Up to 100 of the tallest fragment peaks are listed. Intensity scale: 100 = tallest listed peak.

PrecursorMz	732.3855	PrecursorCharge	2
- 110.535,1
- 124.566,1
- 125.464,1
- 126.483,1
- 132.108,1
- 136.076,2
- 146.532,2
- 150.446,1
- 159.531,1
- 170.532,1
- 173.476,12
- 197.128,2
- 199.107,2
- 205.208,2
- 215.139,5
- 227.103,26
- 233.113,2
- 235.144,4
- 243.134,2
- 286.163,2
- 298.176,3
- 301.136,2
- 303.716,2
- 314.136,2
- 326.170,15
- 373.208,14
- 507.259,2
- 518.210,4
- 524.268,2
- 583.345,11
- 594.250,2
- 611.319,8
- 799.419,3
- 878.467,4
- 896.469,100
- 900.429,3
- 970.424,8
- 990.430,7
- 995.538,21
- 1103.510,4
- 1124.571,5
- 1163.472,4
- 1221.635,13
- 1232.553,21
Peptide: ELPEVPSEPLPEK, 0.99
Mods: none; Formula: C66H106N14O23; Calculated monoisotopic mass: 1462.7555 Da; Precursor mass error: +0.6 ppm; Explained intensity: 70%; Backbone bonds with an ion: 6 of 12; Source protein: Charged multivesicular body protein 6 (CHMP6, Q96FZ7); Protein positions: 169-181; Organism: Homo sapiens; Observed mass: 1462.756 Da
Explained peaks:
197.128	VP internal
199.107	PE-28 internal
215.139	a2
227.103	PE internal
243.134	b2
314.136	PSE internal
326.170	PEV internal
373.208	y3
524.268	PSEPL internal
583.345	y5
611.319	y11^2
799.419	y7
878.467	y8-18
896.469	y8
995.538	y9
1221.635	y11

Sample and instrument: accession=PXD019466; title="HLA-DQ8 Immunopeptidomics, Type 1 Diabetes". The sample material stems from Homo sapiens. Sample details: material: B lymphoblastoid cells (EBV-transformed), HLA-DQ8 immunopurified peptides; extract: anti-HLA-DQ immunoaffinity, acid elution. Protease digestion: not performed. MS used: Orbitrap Fusion.